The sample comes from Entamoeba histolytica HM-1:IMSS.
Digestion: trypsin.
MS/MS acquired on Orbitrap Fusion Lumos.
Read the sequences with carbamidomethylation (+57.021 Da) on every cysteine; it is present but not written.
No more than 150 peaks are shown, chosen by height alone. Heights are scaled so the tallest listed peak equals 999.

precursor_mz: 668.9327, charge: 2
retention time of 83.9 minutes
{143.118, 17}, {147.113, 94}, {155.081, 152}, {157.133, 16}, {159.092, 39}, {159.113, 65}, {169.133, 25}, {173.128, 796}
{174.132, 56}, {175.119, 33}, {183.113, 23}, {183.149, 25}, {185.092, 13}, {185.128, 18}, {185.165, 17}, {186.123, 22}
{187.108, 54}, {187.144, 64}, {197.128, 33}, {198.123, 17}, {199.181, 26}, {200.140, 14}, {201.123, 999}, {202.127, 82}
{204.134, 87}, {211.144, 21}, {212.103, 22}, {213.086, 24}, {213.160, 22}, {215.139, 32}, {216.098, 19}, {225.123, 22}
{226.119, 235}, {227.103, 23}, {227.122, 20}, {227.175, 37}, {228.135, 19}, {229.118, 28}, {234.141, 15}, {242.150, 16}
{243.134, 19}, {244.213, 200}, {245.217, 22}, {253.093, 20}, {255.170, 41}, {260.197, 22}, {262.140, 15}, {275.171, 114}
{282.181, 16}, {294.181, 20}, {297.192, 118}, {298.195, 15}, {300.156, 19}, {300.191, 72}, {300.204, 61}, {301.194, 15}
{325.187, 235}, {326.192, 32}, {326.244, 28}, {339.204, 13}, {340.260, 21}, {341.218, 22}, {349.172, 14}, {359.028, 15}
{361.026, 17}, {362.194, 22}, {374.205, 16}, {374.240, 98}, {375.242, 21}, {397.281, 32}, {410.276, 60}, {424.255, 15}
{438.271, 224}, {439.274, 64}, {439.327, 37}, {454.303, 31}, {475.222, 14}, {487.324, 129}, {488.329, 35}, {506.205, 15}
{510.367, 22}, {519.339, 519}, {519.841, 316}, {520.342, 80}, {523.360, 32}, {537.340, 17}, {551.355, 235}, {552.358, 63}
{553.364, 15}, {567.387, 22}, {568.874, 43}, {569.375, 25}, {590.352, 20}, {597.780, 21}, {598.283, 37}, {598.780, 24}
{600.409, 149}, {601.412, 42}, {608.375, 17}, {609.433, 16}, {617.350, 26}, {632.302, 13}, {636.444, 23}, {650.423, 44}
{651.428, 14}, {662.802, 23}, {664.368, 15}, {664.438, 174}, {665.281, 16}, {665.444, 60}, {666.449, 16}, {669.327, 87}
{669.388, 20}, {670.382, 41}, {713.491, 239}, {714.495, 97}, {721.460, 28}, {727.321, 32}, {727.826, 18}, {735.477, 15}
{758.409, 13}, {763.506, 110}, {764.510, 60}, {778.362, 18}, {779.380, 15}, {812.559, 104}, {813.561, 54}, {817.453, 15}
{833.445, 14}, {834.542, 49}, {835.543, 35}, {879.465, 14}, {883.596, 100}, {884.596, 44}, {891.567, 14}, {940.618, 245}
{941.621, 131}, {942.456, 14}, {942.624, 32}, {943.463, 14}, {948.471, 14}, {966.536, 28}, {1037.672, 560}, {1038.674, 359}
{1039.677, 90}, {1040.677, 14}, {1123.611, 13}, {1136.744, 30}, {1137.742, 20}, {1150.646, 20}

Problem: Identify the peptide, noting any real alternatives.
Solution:
1. SIVPGAVLIIVAGK | 99%

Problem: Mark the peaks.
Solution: 147.11 y1 | 204.13 y2 | 275.17 y3 | 374.24 y4 | 487.32 y5 | 600.41 y6 | 713.49 y7 | 812.56 y8 | 883.60 y9 | 940.62 y10 | 1037.67 y11 | 519.34 y11(2+) | 1136.74 y12 | 568.87 y12(2+) | 201.12 b2 | 300.19 b3 | 186.12 y2-H2O | 187.11 y2-NH3 | 183.11 b2-H2O | 282.18 b3-H2O | 173.13 a2 | 155.08 PG internal | 169.13 VP-CO internal | 185.17 IV-CO internal | 197.13 VP internal | 199.18 LI-CO internal | 213.16 IV internal | 226.12 PGA internal | 227.18 LI internal | 228.14 GAV internal | 325.19 VPGA internal | 326.24 VLI internal | 340.26 LII internal | 341.22 GAVL internal | 397.28 AVLI internal | 438.27 PGAVL internal | 439.33 VLII internal | 551.36 PGAVLI internal | 174.13 a2 M+1 | 202.13 b2 M+1 | 227.12 PGA internal M+1 | 301.19 b3 M+1 | 326.19 VPGA internal M+1 | 375.24 y4 M+1 | 439.27 PGAVL internal M+1 | 488.33 y5 M+1 | 519.84 y11(2+) M+1 | 520.34 y11(2+) M+2 | 552.36 PGAVLI internal M+1 | 553.36 PGAVLI internal M+2 | 569.38 y12(2+) M+1 | 601.41 y6 M+1 | 714.50 y7 M+1 | 813.56 y8 M+1 | 884.60 y9 M+1 | 941.62 y10 M+1 | 942.62 y10 M+2 | 1038.67 y11 M+1 | 1039.68 y11 M+2 | 1040.68 y11 M+3 | 1137.74 y12 M+1

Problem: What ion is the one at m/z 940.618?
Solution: Assignment for m/z 940.618: y10, i.e. the last 10 residues (GAVLIIVAGK), charge 1+.

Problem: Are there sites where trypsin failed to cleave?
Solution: None present.

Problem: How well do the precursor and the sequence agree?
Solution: The calculated m/z comes out at 668.9318, for an error of +1.4 ppm.

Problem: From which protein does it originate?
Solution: Large ribosomal subunit protein eL6 (EHI_067520, C4M9F8), residues 58 to 71.